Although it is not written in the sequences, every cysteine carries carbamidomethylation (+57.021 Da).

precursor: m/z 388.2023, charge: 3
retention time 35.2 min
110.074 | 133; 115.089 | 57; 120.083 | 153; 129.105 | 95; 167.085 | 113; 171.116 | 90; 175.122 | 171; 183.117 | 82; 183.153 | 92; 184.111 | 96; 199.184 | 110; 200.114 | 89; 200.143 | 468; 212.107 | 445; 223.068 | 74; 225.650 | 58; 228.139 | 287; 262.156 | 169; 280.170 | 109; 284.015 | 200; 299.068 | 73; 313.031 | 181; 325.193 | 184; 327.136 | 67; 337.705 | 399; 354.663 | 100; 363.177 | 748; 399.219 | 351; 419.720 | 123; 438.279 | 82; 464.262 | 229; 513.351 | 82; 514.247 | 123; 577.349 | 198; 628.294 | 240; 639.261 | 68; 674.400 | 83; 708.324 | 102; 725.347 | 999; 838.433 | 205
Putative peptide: PNILPNDHSR (0.90)
Mods: none; Molecular formula: C49H79N17O16; Calculated monoisotopic mass: 1161.5891 Da; Precursor mass error: -3.4 ppm; Explained intensity: 67%; Protein match: Receptor-type tyrosine-protein phosphatase epsilon (PTPRE, P23469); Protein positions: 166-175; Organism: Homo sapiens
Ion assignments: y1 = 175.12, y2 = 262.16, y3 = 399.22, y3^2 = 200.11, y4 = 514.25, y5 = 628.29, y6 = 725.35, y6^2 = 363.18, y7 = 838.43, y7^2 = 419.72, b2 = 212.11, b3 = 325.19, b4 = 438.28, y6-17 = 708.32, y6-17^2 = 354.66, a2 = 184.11, int. NI-28 = 200.14, int. NI = 228.14, int. PND = 327.14, immonium H = 110.07

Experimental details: Derived from Homo sapiens. Peptides were fragmented with HCD.